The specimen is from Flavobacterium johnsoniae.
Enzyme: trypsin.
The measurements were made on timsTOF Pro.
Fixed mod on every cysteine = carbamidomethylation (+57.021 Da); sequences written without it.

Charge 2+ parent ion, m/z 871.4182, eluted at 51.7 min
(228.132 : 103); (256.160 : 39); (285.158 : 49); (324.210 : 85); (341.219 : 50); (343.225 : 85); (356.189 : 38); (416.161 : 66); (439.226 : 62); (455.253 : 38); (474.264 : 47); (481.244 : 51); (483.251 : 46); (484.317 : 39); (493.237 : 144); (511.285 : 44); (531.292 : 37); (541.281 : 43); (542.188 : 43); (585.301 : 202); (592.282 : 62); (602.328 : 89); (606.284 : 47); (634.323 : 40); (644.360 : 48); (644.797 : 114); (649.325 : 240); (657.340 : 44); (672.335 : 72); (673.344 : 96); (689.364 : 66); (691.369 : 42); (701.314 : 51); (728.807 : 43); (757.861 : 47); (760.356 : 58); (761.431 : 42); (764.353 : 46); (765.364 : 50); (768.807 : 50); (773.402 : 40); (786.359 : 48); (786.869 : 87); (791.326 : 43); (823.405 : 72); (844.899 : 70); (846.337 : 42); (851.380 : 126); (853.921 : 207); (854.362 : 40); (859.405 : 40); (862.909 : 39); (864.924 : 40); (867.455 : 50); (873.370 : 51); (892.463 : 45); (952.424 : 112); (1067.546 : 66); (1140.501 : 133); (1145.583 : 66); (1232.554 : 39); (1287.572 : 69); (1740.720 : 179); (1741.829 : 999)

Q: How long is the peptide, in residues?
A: 18 amino acid residues.

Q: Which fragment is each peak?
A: b_3+ (228.132); b_4+ (341.219); internal-AGLN (356.189); b_5+ (455.253); y_5+ (493.237); b_6-NH3+ (585.301); b_6+ (602.328); y_7+ (649.325); b_7-NH3+ (672.335); b_7+ (689.364); y_14++ (701.314); y_15++ (757.861); y_8+ (764.353); y_16++ (786.359); y_9+ (851.380); precursor-NH3++ (862.909); y_10+ (952.424); y_12+ (1140.501); y_13+ (1287.572); precursor+ (1741.829)

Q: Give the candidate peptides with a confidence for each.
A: VAGLNFSTTSN(+0.98)GVGSSSR, probability 99%

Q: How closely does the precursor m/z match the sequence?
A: The calculated value is m/z 871.4212, and the resulting error is -3.4 ppm.

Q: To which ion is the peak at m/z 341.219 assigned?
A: What appears at m/z 341.219 is b_4+, namely the first 4 residues (VAGL), charge 1+.

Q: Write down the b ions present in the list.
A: b3, b4, b5, b6 and b7.